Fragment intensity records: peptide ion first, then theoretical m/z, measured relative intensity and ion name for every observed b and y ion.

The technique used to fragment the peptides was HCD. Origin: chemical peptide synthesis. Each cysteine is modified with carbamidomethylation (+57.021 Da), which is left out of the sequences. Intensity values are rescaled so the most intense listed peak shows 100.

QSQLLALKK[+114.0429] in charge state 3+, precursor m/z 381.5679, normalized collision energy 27
1. 216.098|30 (b2)
2. 261.156|22 (y1)
3. 287.190|10 (y4²⁺)
4. 343.732|9 (y5²⁺)
5. 344.156|30 (b3)
6. 389.251|38 (y2)
7. 457.241|54 (b4)
8. 502.335|41 (y3)
9. 570.325|5 (b5)
10. 573.372|100 (y4)
11. 686.456|28 (y5)
12. 799.540|8 (y6)

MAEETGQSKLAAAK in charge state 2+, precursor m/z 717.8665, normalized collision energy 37
1. 147.113|49 (y1)
2. 203.085|100 (b2)
3. 218.150|43 (y2)
4. 289.187|25 (y3)
5. 332.127|58 (b3)
6. 360.224|37 (y4)
7. 437.261|8 (y9²⁺)
8. 461.170|11 (b4)
9. 473.308|35 (y5)
10. 487.785|18 (y10²⁺)
11. 552.306|7 (y11²⁺)
12. 601.403|18 (y6)
13. 616.828|5 (y12²⁺)
14. 652.346|8 (y13²⁺)
15. 688.435|37 (y7)
16. 816.494|8 (y8)
17. 873.515|50 (y9)
18. 962.425|4 (b9)
19. 974.563|48 (y10)
20. 1075.509|5 (b10)
21. 1103.605|26 (y11)
22. 1232.648|14 (y12)
23. 1288.620|4 (b13)
24. 1303.685|6 (y13)

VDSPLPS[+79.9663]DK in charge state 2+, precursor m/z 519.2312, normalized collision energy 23
1. 147.113|5 (y1)
2. 215.103|100 (b2)
3. 262.140|2 (y2)
4. 302.135|52 (b3)
5. 368.667|18 (y6²⁺)
6. 399.187|4 (b4)
7. 412.184|72 (y7²⁺)
8. 429.138|6 (y3)
9. 512.271|22 (b5)
10. 526.191|56 (y4)
11. 639.275|12 (y5)
12. 736.328|84 (y6)
13. 823.360|87 (y7)
14. 938.387|36 (y8)

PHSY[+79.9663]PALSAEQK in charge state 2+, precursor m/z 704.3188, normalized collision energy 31
1. 147.113|21 (y1)
2. 235.119|100 (b2)
3. 275.171|25 (y2)
4. 322.151|8 (b3)
5. 404.214|5 (y3)
6. 467.197|7 (b8²⁺)
7. 475.251|9 (y4)
8. 562.283|23 (y5)
9. 565.181|23 (b4)
10. 567.237|2 (b10²⁺)
11. 655.792|83 (y11²⁺)
12. 675.367|6 (y6)
13. 733.271|10 (b6)
14. 843.457|42 (y8)
15. 846.355|19 (b7)
16. 933.387|8 (b8)
17. 1004.424|8 (b9)
18. 1086.487|12 (y9)
19. 1133.466|29 (b10)
20. 1173.519|68 (y10)
21. 1261.525|10 (b11)

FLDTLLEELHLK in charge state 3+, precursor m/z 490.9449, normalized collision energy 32
1. 147.113|11 (y1)
2. 255.674|2 (y4²⁺)
3. 260.197|15 (y2)
4. 261.160|25 (b2)
5. 376.187|12 (b3)
6. 384.716|1 (y6²⁺)
7. 397.256|37 (y3)
8. 441.258|10 (y7²⁺)
9. 477.234|18 (b4)
10. 497.800|11 (y8²⁺)
11. 510.340|26 (y4)
12. 548.324|6 (y9²⁺)
13. 590.318|8 (b5)
14. 605.838|12 (y10²⁺)
15. 639.382|40 (y5)
16. 662.380|3 (y11²⁺)
17. 703.403|1 (b6)
18. 768.425|100 (y6)
19. 881.509|82 (y7)
20. 994.593|20 (y8)
21. 1095.641|5 (y9)
22. 1210.668|3 (y10)

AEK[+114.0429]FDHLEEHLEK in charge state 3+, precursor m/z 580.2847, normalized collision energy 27
1. 147.113|25 (y1)
2. 201.087|27 (b2)
3. 276.155|12 (y2)
4. 421.693|10 (b6²⁺)
5. 443.225|15 (b3)
6. 478.235|6 (b7²⁺)
7. 517.767|21 (y8²⁺)
8. 526.298|7 (y4)
9. 575.280|14 (y9²⁺)
10. 648.815|45 (y10²⁺)
11. 655.341|8 (y5)
12. 675.807|20 (b10²⁺)
13. 705.320|9 (b5)
14. 732.349|17 (b11²⁺)
15. 769.884|100 (y11²⁺)
16. 784.384|34 (y6)
17. 796.871|24 (b12²⁺)
18. 834.405|57 (y12²⁺)
19. 897.468|16 (y7)
20. 1034.526|7 (y8)

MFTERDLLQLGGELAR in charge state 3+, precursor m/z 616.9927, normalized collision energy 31
1. 175.119|7 (y1)
2. 246.156|3 (y2)
3. 279.116|7 (b2)
4. 358.208|2 (y7²⁺)
5. 359.240|8 (y3)
6. 390.671|1 (b6²⁺)
7. 447.213|1 (b7²⁺)
8. 488.283|4 (y4)
9. 503.755|2 (b8²⁺)
10. 545.304|21 (y5)
11. 567.784|4 (b9²⁺)
12. 602.326|100 (y6)
13. 670.886|4 (y12²⁺)
14. 715.410|56 (y7)
15. 735.407|6 (y13²⁺)
16. 780.334|8 (b6)
17. 785.931|52 (y14²⁺)
18. 843.468|19 (y8)
19. 859.465|25 (y15²⁺)
20. 893.419|24 (b7)
21. 1006.503|29 (b8)
22. 1134.561|20 (b9)

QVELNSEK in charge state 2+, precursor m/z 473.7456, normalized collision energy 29
1. 147.113|46 (y1)
2. 228.134|11 (b2)
3. 276.155|9 (y2)
4. 295.661|2 (y5²⁺)
5. 357.177|3 (b3)
6. 363.187|37 (y3)
7. 477.230|65 (y4)
8. 590.314|56 (y5)
9. 719.357|100 (y6)
10. 800.378|6 (b7)
11. 818.425|11 (y7)

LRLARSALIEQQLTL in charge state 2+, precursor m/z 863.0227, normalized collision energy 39
1. 132.102|8 (y1)
2. 233.150|32 (y2)
3. 270.192|19 (b2)
4. 383.277|3 (b3)
5. 384.746|8 (b7²⁺)
6. 441.288|24 (b8²⁺)
7. 454.314|5 (b4)
8. 497.830|19 (b9²⁺)
9. 562.351|99 (b10²⁺)
10. 610.415|6 (b5)
11. 626.380|77 (b11²⁺)
12. 690.410|100 (b12²⁺)
13. 746.952|17 (b13²⁺)
14. 768.484|3 (b7)
15. 797.475|13 (b14²⁺)
16. 806.481|50 (y14²⁺)
17. 881.568|5 (b8)
18. 994.652|5 (b9)
19. 1123.695|14 (b10)
20. 1251.753|13 (b11)
21. 1271.732|3 (y11)
22. 1342.769|5 (y12)
23. 1379.812|4 (b12)
24. 1455.853|13 (y13)
25. 1492.896|1 (b13)

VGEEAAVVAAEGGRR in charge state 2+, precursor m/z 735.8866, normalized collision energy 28
1. 157.097|7 (b2)
2. 175.119|62 (y1)
3. 286.140|22 (b3)
4. 388.242|6 (y3)
5. 408.228|9 (y8²⁺)
6. 415.182|12 (b4)
7. 445.263|71 (y4)
8. 486.219|17 (b5)
9. 493.281|12 (y10²⁺)
10. 528.799|97 (y11²⁺)
11. 557.257|61 (b6)
12. 574.306|14 (y5)
13. 593.320|100 (y12²⁺)
14. 645.343|27 (y6)
15. 648.831|8 (b14²⁺)
16. 656.325|56 (b7)
17. 657.842|20 (y13²⁺)
18. 686.352|42 (y14²⁺)
19. 716.380|49 (y7)
20. 755.393|31 (b8)
21. 815.448|56 (y8)
22. 914.517|26 (y9)
23. 985.554|24 (y10)
24. 1026.510|8 (b11)
25. 1056.591|7 (y11)
26. 1296.654|46 (b14)
27. 1314.676|32 (y13)

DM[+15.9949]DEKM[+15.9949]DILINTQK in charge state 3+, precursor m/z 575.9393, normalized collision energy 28
1. 147.113|13 (y1)
2. 263.070|13 (b2)
3. 275.171|5 (y2)
4. 302.177|5 (y5²⁺)
5. 358.719|7 (y6²⁺)
6. 376.219|12 (y3)
7. 378.097|4 (b3)
8. 391.638|2 (b6²⁺)
9. 449.152|39 (b7²⁺)
10. 490.262|40 (y4)
11. 505.694|12 (b8²⁺)
12. 507.139|6 (b4)
13. 562.236|4 (b9²⁺)
14. 603.346|85 (y5)
15. 610.339|5 (y10²⁺)
16. 635.234|10 (b5)
17. 674.861|4 (y11²⁺)
18. 716.430|100 (y6)
19. 732.374|20 (y12²⁺)
20. 782.270|4 (b6)
21. 829.514|5 (y7)
22. 897.296|46 (b7)
23. 944.541|4 (y8)
24. 1010.381|24 (b8)
25. 1123.465|7 (b9)

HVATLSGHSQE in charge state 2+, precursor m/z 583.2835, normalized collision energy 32
1. 237.135|100 (b2)
2. 276.119|6 (y2)
3. 308.172|7 (b3)
4. 363.151|7 (y3)
5. 402.212|20 (b8²⁺)
6. 409.219|3 (b4)
7. 445.728|17 (b9²⁺)
8. 500.210|14 (y4)
9. 509.757|10 (b10²⁺)
10. 522.303|3 (b5)
11. 557.231|14 (y5)
12. 609.336|4 (b6)
13. 644.263|17 (y6)
14. 666.357|15 (b7)
15. 757.348|7 (y7)
16. 803.416|6 (b8)
17. 858.395|15 (y8)
18. 890.448|4 (b9)
19. 929.432|75 (y9)
20. 1028.501|21 (y10)

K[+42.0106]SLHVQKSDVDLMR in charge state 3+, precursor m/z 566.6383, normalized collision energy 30
1. 175.119|20 (y1)
2. 258.145|23 (b2)
3. 306.159|5 (y2)
4. 368.211|6 (b6²⁺)
5. 371.229|12 (b3)
6. 419.243|43 (y3)
7. 432.259|16 (b7²⁺)
8. 475.775|29 (b8²⁺)
9. 482.250|26 (y8²⁺)
10. 508.288|33 (b4)
11. 533.288|44 (b9²⁺)
12. 534.270|53 (y4)
13. 546.279|14 (y9²⁺)
14. 582.822|6 (b10²⁺)
15. 595.814|24 (y10²⁺)
16. 607.356|29 (b5)
17. 633.339|64 (y5)
18. 640.336|16 (b11²⁺)
19. 664.343|60 (y11²⁺)
20. 720.885|44 (y12²⁺)
21. 735.415|52 (b6)
22. 748.366|63 (y6)
23. 762.398|12 (b13²⁺)
24. 764.401|89 (y13²⁺)
25. 835.398|100 (y7)
26. 863.510|15 (b7)
27. 963.493|23 (y8)
28. 1091.551|12 (y9)
29. 1190.620|6 (y10)